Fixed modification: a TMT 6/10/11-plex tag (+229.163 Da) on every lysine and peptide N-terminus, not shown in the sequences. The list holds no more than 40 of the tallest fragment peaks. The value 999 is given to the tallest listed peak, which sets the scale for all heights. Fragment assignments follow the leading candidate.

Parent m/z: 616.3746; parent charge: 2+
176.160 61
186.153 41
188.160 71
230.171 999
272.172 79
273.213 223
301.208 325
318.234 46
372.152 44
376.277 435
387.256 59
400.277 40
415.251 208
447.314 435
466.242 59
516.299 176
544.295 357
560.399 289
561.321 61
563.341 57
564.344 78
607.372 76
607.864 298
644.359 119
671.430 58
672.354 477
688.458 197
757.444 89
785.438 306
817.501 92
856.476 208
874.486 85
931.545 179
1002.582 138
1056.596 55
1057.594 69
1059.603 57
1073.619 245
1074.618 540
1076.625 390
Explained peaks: 376.277 [y1 +K], 447.314 [y2 +A], 560.399 [y3 +L], 688.458 [y4 +Q], 817.501 [y5 +E], 931.545 [y6 +N], 301.208 [b1 +A], 415.251 [b2 +N], 544.295 [b3 +E], 672.354 [b4 +Q], 785.438 [b5 +L], 856.476 [b6 +A], 671.430 [y4-NH3], 273.213 [a1], 387.256 [a2], 516.299 [a3], 644.359 [a4], 757.444 [a5], 607.372 [precursor-H2O++], 607.864 [precursor-NH3++], 372.152 [internal NEQ], 230.171 [cleaved tag]
Rank 1: ANEQLAK
Estimated probability: 99%
Competing matches: none
Monoisotopic mass: 1230.7338 Da
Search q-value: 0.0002
Organism: Drosophila melanogaster
Precursor neutral mass: 1230.735 Da
Residues the ladder does not order: none

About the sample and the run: Biological source: Drosophila melanogaster. Sample details: run type: fraction series; strain: w1118; material: thorax (skeletal muscle), male; mixed conditions: age 1 week and 8 weeks; fraction: 12. The enzyme used for digestion was trypsin. Instrument: Orbitrap Fusion; fragmentation: HCD.